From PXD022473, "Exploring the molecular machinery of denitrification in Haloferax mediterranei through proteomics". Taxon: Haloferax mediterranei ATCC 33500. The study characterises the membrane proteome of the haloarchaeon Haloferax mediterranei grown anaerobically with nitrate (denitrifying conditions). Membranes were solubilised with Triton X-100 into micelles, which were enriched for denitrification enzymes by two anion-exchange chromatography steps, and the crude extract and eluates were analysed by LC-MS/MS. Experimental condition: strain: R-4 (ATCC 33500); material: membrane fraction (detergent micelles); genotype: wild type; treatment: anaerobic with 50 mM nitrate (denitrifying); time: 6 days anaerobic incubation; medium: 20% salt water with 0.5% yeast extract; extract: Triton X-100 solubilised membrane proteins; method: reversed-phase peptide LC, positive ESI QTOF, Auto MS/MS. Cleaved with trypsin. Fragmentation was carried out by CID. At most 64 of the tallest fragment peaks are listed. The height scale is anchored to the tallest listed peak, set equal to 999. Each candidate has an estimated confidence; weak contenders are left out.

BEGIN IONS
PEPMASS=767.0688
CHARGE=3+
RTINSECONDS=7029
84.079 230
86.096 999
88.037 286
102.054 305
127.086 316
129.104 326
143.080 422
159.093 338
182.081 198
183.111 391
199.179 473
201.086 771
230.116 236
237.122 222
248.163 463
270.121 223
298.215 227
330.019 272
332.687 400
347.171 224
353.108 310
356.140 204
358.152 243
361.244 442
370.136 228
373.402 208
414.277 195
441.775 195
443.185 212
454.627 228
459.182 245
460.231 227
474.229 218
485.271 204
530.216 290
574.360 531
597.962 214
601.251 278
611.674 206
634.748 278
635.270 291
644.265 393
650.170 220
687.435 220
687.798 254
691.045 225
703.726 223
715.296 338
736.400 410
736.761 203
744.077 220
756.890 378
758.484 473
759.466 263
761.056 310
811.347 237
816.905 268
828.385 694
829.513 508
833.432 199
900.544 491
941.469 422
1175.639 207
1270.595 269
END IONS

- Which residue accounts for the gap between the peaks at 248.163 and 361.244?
  The gap is 113.081, which matches leucine or isoleucine (L/I), residue mass 113.084.

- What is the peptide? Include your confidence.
  AEEWQAIISAGDGAAAALNVLTK - very high, 99%

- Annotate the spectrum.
  immonium L/I (86.096), b2 (201.086), b7 (828.385), y5 (574.360), y8 (829.513), y9 (900.544), y7 (758.484), y2 (248.163), y3 (361.244), internal AA (143.080), b8 (941.469), y16^2 (736.400), b5 (644.265), immonium W (159.093), b6 (715.296), prec-18^3 (761.056), immonium E (102.054), immonium D (88.037), b7-17 (811.347), y6 (687.435), y9-18^2 (441.775)

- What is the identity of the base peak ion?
  What appears at m/z 86.096 is immonium L/I, namely the immonium ion of leucine or isoleucine.

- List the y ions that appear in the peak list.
  y2, y3, y5, y6, y7, y8, y9 and y16.